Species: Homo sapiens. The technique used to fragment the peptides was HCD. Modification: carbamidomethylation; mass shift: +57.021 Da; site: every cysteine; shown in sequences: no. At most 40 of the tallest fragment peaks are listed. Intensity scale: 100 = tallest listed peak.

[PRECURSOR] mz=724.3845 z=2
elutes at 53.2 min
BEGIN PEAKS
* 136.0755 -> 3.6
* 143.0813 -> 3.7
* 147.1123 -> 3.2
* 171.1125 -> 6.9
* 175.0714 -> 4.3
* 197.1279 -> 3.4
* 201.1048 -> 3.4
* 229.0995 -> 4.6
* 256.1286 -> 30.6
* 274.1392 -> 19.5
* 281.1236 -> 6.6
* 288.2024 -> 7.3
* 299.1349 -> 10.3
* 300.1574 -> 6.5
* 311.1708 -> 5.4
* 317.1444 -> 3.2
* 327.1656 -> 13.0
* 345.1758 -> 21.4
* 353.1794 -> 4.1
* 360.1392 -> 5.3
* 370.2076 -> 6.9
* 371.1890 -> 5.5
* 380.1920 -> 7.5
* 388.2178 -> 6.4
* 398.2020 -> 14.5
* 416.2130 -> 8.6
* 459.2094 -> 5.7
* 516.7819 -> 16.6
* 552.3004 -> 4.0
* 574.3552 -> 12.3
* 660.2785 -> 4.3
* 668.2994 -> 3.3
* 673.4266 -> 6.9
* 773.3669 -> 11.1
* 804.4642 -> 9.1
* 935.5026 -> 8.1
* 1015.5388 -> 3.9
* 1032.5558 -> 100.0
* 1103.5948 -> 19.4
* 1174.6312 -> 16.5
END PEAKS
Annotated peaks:
147.1123,y1 +K
574.3552,y5
673.4266,y6 +V
804.4642,y7 +M
935.5026,y8 +M
1032.5558,y9 +P
516.7819,y9²⁺
1103.5948,y10 +A
552.3004,y10²⁺
1174.6312,y11 +A
175.0714,b2 +SS
274.1392,b3 +V
345.1758,b4 +A
416.2130,b5 +A
1015.5388,y9-NH3
256.1286,b3-H2O
327.1656,b4-H2O
398.2020,b5-H2O
388.2178,a5
143.0813,internal AA
171.1125,internal VA
201.1048,internal PM-CO
229.0995,internal PM
360.1392,internal PMM
459.2094,internal PMMV
660.2785,internal PMMVSN
Putative IDs:
#1 SSVAAPMMVSNILK (prob. 99%)
Elemental formula: C62H110N16O19S2; Error: -2.1 ppm; Share of listed intensity explained: 81%; Bond coverage: 9 of 13; Protein match: Mediator of RNA polymerase II transcription subunit 14 (MED14, O60244); Location: 1407-1420; Measured neutral mass: 1446.754 Da; Stretches of unproven order: S10-L13